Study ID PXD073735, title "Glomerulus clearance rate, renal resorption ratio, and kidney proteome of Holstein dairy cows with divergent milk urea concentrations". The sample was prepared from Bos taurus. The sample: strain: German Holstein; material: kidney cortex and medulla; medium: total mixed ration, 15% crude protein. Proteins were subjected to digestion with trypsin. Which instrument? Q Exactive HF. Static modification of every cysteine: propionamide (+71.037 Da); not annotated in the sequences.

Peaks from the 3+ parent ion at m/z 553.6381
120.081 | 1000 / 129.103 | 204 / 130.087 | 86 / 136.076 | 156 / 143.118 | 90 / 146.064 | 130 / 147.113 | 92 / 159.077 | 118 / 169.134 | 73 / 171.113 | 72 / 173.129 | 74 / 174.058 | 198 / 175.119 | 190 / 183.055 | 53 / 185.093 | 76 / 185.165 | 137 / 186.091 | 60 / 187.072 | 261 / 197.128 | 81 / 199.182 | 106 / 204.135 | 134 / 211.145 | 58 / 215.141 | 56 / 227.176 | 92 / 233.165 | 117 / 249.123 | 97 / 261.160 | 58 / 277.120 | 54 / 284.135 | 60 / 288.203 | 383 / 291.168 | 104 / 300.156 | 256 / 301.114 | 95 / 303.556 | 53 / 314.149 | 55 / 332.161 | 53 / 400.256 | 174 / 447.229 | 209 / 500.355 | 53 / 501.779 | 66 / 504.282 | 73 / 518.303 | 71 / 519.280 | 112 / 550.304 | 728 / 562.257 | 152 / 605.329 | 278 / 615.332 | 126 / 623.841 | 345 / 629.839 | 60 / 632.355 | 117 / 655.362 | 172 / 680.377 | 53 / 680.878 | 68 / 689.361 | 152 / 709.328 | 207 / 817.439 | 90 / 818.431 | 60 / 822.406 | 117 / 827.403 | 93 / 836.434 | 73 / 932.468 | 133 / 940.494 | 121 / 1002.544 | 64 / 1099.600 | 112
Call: DALLFPSFIHSQKR
How sure: 99%
Formula: C77H119N21O20; Precursor error: -0.9 ppm; Share of listed intensity explained: 41%; Bond coverage: 8 of 13; Protein: Catalase (CAT, P00432); Location: 157-170; Residues whose order the peaks leave open: D1-A2, S7-I9, S11-K13
Marked peaks: 120.081 is immonium F, 159.077 is a2, 175.119 is y1, 187.072 is b2, 300.156 is b3, 314.149 is internal-FPS-H2O, 332.161 is internal-FPS, 501.779 is y8 2+, 518.303 is y4, 550.304 is y9 2+, 615.332 is y10-NH3 2+, 623.841 is y10 2+, 655.362 is y5, 680.377 is y11 2+, 680.878 is y11 2+ isotope, 1002.544 is y8, 1099.600 is y9
Likely also present: FKGENIFIFDGSQR (3+), giving 447.229 is y4, 562.257 is y5, 689.361 is b6, 709.328 is y6, 822.406 is y7, 836.434 is b7